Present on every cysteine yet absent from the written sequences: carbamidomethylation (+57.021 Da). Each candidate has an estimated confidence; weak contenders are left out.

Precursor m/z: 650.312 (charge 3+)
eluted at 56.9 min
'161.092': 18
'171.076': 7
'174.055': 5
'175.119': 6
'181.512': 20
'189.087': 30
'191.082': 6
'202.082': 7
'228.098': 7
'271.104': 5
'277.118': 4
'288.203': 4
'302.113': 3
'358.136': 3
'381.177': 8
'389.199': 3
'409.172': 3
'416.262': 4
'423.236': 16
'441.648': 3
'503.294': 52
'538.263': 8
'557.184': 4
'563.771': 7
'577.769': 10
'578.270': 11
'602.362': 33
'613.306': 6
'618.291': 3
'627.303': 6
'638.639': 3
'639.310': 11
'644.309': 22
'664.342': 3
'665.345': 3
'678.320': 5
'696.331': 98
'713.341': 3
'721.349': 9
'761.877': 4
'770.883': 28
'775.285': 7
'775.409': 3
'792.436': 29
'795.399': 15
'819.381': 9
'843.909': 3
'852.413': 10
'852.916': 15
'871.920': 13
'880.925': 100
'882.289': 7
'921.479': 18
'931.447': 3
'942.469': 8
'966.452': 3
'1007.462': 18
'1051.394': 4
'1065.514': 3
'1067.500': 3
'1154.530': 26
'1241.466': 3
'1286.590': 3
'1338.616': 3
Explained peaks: 175.119 (y1 +R), 423.236 (y3 +TF), 538.263 (y4 +D), 639.310 (y5 +T), 696.331 (y6 +G), 795.399 (y7 +V), 942.469 (y8 +F), 721.349 (y12++), 770.883 (y13++ +V), 852.413 (y14++ +Y), 880.925 (y15++ +G), 931.447 (y16++ +T), 189.087 (b2 +ST), 409.172 (b4 +GY), 664.342 (b6 +VR), 1007.462 (b9 +PMD), 1154.530 (b10 +F), 577.769 (b10++), 627.303 (b11++ +V), 678.320 (y6-H2O), 389.199 (y7-H2O++), 761.877 (y13-H2O++), 871.920 (y15-H2O++), 171.076 (b2-H2O), 228.098 (b3-H2O), 161.092 (a2), 381.177 (a4), 644.309 (precursor-H2O+++), 578.270 (b10++ isotope), 852.916 (y14++ isotope)
Candidate: STGYVRPMDFVGTDTFR
Reliability: firm, 99%
PTMs: none
Formula: C86H129N23O27S
Monoisotopic mass: 1947.9149 Da
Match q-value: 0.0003
From protein: Uncharacterized protein (CHLRE_17g732150v5, A8JFD9)
Position in protein: 55-71
Protein's organism: Chlamydomonas reinhardtii
Precursor neutral mass: 1947.914 Da
Order not fixed by the main ion series: P7-D9, T15-F16

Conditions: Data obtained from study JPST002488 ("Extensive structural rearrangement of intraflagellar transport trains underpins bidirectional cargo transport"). Material from Chlamydomonas reinhardtii was analysed. The study determines the structure of retrograde intraflagellar transport trains in Chlamydomonas cilia using cryo-electron tomography and in situ cross-linking mass spectrometry. Cilia from a temperature-sensitive dynein-2 mutant, shifted to the restrictive temperature to enrich retrograde trains, were cross-linked with DSSO during deciliation. Size-exclusion fractions of the digest were analysed by LC-MS in two independent preparations. The sample: strain: CC-4422 (dhc1b-3, mt+); genotype: dhc1b-3 temperature-sensitive dynein-2 heavy chain mutant; material: cilia; treatment: 34 °C for 10 hours, in situ DSSO cross-linking; medium: Tris-acetate-phosphate (TAP); extract: DSSO cross-linked peptides, size exclusion chromatography fraction; fraction: SEC B12. Proteins were digested with trypsin. The measurements were made on Orbitrap Eclipse.